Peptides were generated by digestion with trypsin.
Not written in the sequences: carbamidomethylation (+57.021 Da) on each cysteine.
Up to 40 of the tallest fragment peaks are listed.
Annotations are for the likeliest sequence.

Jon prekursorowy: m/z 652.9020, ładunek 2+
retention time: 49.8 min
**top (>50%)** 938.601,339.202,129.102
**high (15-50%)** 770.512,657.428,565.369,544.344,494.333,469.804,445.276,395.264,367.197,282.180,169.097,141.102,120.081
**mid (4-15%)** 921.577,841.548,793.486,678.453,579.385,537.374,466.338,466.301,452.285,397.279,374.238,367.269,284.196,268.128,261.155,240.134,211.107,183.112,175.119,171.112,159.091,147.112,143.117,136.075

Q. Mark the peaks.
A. y1 = 147.112, y2 = 261.155, y3 = 374.238, y4 = 445.276, y5 = 544.344, y6 = 657.428, y7 = 770.512, y8 = 841.548, y9 = 938.601, y9++ = 469.804, b2 = 211.107, b3 = 268.128, b4 = 367.197, y1-H2O = 129.102, y9-NH3 = 921.577, a2 = 183.112, a3 = 240.134, a4 = 339.202, internal-PA-CO = 141.102, internal-VA-CO = 143.117, internal-PA = 169.097, internal-VA = 171.112, internal-PAL = 282.180, internal-LVA = 284.196, internal-PALL = 395.264, internal-ALLV = 397.279, internal-PALLV = 494.333, internal-PALLVA = 565.369

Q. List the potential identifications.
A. (-17.03)-QVGVPALLVALNK (confidence 0.99)

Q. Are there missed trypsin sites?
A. There are none.